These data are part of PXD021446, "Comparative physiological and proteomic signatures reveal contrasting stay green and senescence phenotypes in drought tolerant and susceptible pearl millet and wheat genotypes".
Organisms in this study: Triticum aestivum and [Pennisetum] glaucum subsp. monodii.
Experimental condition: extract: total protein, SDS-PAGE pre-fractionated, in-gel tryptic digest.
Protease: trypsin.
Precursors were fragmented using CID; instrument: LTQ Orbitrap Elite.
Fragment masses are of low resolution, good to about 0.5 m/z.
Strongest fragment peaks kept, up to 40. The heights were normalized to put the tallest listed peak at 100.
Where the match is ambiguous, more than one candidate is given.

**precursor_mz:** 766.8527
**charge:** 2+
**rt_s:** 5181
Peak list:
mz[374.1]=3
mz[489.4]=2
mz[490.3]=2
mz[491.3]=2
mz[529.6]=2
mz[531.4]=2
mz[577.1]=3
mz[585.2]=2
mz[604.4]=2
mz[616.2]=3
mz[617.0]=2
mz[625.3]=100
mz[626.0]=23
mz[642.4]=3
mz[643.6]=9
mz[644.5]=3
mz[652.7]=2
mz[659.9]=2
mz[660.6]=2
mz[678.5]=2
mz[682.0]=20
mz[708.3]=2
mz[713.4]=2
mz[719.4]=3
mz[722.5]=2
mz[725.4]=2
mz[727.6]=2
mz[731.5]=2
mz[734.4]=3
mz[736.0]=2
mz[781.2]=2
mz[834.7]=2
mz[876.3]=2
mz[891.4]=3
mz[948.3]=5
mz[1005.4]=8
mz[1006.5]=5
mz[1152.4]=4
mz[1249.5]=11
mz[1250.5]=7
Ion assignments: 374.1 = y4 | 604.4 = y6 | 719.4 = y7 | 891.4 = y9 | 948.3 = y10 | 1005.4 = y11 | 1152.4 = y12 | 1249.5 = y13 | 625.3 = y13++ | 682.0 = y14++ | 585.2 = b6 | 642.4 = b7 | 1006.5 = y11 iso1 | 1250.5 = y13 iso1
Proposed peptides:
1) GLLPFGGGDDDDAGAR, almost certain
Mods: none | Elemental formula: C64H97N19O25 | Mass error: +0.4 ppm | Bonds covered: 9 of 15 | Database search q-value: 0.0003 | From protein: PGG domain-containing protein (CFC21_015765, A0A9R1DYC7) | Order taken from the database: G1-L2, G8-D9, A13-R16